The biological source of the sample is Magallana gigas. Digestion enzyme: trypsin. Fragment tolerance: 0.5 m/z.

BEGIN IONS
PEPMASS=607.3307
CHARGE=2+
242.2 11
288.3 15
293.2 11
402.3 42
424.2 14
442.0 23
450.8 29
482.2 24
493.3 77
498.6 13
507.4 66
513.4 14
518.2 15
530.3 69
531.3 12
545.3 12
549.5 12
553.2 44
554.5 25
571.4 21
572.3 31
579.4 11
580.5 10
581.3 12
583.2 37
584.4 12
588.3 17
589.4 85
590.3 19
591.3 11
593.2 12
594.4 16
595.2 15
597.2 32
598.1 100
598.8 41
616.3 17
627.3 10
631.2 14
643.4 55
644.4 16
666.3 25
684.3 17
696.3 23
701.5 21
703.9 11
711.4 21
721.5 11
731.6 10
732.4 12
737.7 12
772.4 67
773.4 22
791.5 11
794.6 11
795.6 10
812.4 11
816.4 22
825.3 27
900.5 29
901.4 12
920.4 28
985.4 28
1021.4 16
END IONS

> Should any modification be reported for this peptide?
No.

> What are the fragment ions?
* 288.3 = y2 +LR
* 402.3 = y3 +N
* 530.3 = y4 +Q
* 643.4 = y5 +L
* 772.4 = y6 +E
* 900.5 = y7 +Q
* 450.8 = y7²⁺
* 507.4 = y8²⁺ +L
* 684.3 = b6
* 812.4 = b7 +Q
* 424.2 = b4-H2O
* 553.2 = b5-H2O
* 666.3 = b6-H2O
* 1021.4 = b9-H2O
* 598.1 = p-H2O²⁺
* 531.3 = y4 isotope
* 644.4 = y5 isotope
* 773.4 = y6 isotope
* 901.4 = y7 isotope

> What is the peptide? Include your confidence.
EALQELQNLR (prob. 99%)